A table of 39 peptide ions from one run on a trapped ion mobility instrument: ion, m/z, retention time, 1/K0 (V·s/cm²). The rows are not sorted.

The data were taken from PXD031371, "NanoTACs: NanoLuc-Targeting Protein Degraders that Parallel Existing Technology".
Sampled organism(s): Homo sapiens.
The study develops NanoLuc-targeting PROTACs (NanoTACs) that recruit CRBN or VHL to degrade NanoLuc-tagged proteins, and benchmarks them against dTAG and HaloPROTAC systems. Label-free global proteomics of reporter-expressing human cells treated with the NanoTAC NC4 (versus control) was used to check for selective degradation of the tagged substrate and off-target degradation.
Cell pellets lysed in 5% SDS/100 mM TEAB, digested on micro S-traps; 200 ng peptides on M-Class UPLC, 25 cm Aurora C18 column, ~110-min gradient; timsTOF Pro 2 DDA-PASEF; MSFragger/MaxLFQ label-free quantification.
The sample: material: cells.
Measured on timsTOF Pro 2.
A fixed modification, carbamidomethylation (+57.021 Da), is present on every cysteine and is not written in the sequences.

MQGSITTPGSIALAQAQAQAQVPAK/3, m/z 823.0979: 86.4 min, 1/K0 1.040
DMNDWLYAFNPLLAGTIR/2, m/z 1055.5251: 118.6 min, 1/K0 1.173
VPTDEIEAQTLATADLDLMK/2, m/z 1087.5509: 102.8 min, 1/K0 1.220
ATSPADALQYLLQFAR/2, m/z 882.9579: 115.0 min, 1/K0 1.076
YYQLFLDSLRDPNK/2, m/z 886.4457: 88.2 min, 1/K0 1.127
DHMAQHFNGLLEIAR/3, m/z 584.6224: 76.7 min, 1/K0 0.814
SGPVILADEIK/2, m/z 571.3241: 70.4 min, 1/K0 0.903
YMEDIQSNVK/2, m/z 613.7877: 50.2 min, 1/K0 0.904
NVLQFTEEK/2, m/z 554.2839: 59.3 min, 1/K0 0.862
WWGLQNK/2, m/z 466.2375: 66.3 min, 1/K0 0.785
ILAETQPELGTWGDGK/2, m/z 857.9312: 79.1 min, 1/K0 1.020
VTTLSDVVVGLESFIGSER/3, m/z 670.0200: 116.5 min, 1/K0 0.920
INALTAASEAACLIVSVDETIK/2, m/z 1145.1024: 118.3 min, 1/K0 1.233
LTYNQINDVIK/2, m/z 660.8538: 73.5 min, 1/K0 0.968
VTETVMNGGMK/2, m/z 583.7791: 43.2 min, 1/K0 0.861
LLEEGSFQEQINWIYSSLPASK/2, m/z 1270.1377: 110.1 min, 1/K0 1.279
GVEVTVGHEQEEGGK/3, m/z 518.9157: 37.8 min, 1/K0 0.780
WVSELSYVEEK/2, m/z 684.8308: 76.5 min, 1/K0 0.946
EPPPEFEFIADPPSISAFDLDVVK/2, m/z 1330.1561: 113.3 min, 1/K0 1.350
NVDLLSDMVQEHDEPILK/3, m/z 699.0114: 94.8 min, 1/K0 0.922
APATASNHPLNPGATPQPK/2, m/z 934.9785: 49.7 min, 1/K0 1.081
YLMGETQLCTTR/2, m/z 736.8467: 63.2 min, 1/K0 0.992
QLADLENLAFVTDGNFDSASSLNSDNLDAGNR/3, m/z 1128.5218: 107.3 min, 1/K0 1.059
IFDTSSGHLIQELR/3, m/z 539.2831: 78.5 min, 1/K0 0.827
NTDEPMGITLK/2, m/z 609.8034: 63.0 min, 1/K0 0.904
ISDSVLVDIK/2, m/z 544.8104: 72.5 min, 1/K0 0.862
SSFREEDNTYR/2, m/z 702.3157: 34.9 min, 1/K0 0.939
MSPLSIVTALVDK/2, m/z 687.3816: 110.4 min, 1/K0 0.946
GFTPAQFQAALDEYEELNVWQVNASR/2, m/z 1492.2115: 112.0 min, 1/K0 1.396
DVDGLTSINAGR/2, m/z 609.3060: 60.9 min, 1/K0 0.896
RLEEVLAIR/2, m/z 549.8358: 59.8 min, 1/K0 0.892
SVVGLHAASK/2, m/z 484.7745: 15.2 min, 1/K0 0.816
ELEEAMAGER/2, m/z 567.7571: 44.6 min, 1/K0 0.848
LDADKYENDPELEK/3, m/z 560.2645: 51.8 min, 1/K0 0.820
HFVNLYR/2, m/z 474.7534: 38.8 min, 1/K0 0.805
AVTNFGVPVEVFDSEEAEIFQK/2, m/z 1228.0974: 109.6 min, 1/K0 1.250
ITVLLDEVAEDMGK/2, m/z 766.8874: 97.3 min, 1/K0 1.001
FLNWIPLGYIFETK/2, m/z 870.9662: 115.7 min, 1/K0 1.069
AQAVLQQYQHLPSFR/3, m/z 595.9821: 75.8 min, 1/K0 0.806